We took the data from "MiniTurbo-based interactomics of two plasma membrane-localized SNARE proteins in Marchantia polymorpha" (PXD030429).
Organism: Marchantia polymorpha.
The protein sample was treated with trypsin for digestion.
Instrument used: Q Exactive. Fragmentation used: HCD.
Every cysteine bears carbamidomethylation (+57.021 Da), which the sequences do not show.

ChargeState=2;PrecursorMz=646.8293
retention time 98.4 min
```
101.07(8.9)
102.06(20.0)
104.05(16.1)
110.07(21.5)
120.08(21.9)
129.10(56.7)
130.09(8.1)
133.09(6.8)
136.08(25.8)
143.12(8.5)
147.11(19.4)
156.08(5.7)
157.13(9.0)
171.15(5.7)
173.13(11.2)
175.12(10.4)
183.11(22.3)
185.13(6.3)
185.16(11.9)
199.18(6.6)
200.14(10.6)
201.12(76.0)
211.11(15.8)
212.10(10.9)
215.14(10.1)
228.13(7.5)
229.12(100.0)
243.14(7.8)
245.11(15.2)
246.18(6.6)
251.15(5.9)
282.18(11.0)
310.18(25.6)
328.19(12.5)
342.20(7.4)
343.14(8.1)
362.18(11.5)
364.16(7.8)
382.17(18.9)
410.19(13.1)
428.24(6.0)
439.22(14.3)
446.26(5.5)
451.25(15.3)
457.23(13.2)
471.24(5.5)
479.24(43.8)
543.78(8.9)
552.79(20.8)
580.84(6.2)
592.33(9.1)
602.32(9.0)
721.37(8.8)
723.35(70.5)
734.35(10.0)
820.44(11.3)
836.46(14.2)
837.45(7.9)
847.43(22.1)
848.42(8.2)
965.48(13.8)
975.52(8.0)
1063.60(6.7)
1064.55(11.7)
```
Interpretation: EVVELPMLHPE
Est. probability: 99%
Monoisotopic mass: 1291.6482 Da | Cleavages seen: 6 of 10 | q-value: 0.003 | Source protein: AAA+ ATPase domain-containing protein (AXG93_4324s1190, A0A176W1N3) | Position in protein: 182-192 | Species: Marchantia polymorpha | Neutral mass: 1291.644 Da | Peptide ends: one end was not made by the enzyme | Order not fixed by the main ion series: E1-V2, P6-L8, P10-E11
Assigned peaks:
```
101.07(8.9) "?"
102.06(20.0) "a1"
104.05(16.1) "imm(M)"
110.07(21.5) "imm(H)"
120.08(21.9) "?"
129.10(56.7) "?"
130.09(8.1) "?"
133.09(6.8) "?"
136.08(25.8) "?"
143.12(8.5) "?"
147.11(19.4) "?"
156.08(5.7) "?"
157.13(9.0) "?"
171.15(5.7) "?"
173.13(11.2) "?"
175.12(10.4) "?"
183.11(22.3) "?"
185.13(6.3) "?"
185.16(11.9) "?"
199.18(6.6) "?"
200.14(10.6) "?"
201.12(76.0) "a2"
211.11(15.8) "b2-H2O"
212.10(10.9) "?"
215.14(10.1) "internal EL-CO"
228.13(7.5) "?"
229.12(100.0) "b2"
243.14(7.8) "internal EL"
245.11(15.2) "y2"
246.18(6.6) "?"
251.15(5.9) "internal LH"
282.18(11.0) "?"
310.18(25.6) "b3-H2O"
328.19(12.5) "b3"
342.20(7.4) "internal VEL"
343.14(8.1) "?"
362.18(11.5) "y6(2+)"
364.16(7.8) "y3-H2O"
382.17(18.9) "y3"
410.19(13.1) "?"
428.24(6.0) "?"
439.22(14.3) "b4-H2O"
446.26(5.5) "?"
451.25(15.3) "?"
457.23(13.2) "b4"
471.24(5.5) "?"
479.24(43.8) "internal PMLH"
543.78(8.9) "?"
552.79(20.8) "?"
580.84(6.2) "?"
592.33(9.1) "?"
602.32(9.0) "?"
721.37(8.8) "?"
723.35(70.5) "y6"
734.35(10.0) "?"
820.44(11.3) "?"
836.46(14.2) "?"
837.45(7.9) "?"
847.43(22.1) "?"
848.42(8.2) "?"
965.48(13.8) "y8"
975.52(8.0) "?"
1063.60(6.7) "?"
1064.55(11.7) "y9"
```